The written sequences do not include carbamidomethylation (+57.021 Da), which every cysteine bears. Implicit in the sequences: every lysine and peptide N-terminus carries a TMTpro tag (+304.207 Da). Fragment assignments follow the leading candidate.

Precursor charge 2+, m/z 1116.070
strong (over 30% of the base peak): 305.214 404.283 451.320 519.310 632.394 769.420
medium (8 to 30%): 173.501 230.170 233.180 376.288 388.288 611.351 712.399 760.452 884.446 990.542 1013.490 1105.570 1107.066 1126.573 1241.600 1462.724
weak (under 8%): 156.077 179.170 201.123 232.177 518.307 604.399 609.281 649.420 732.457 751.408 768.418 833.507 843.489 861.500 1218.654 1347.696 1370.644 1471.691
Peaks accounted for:
* 519.310 = b2
* 769.420 = y4
* 404.283 = b1
* 305.214 = whole tag
* 451.320 = y1
* 632.394 = b3
* 760.452 = b4
* 376.288 = a1
* 611.351 = y2
* 1105.570 = b7
* 884.446 = y5
* 1126.573 = y7
* 1462.724 = b10
* 712.399 = y3
* 1013.490 = y6
* 990.542 = b6
* 1107.066 = precursor-H2O^2+
* 1241.600 = y8
* 604.399 = a3
* 861.500 = b5
* 1471.691 = y10
* 732.457 = a4
* 1347.696 = b9
* 1218.654 = b8
* 843.489 = b5-H2O
* 1370.644 = y9
* 833.507 = a5
* 751.408 = y4-H2O
Possible peptides:
* VDIQTEDLEDGTCK - 99%
Modifications: only the fixed ones
Monoisotopic mass: 2230.1284 Da
Intensity explained: 85%
Cleavages seen: 13 of 13
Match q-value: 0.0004
Taxon: Rattus norvegicus
Neutral mass: 2230.125 Da

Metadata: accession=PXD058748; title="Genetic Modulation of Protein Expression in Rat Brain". Species: Rattus norvegicus. Recorded for this sample: material: whole brain. The enzyme used for digestion was trypsin. Fragmentation was carried out by HCD, with Orbitrap Fusion as the instrument.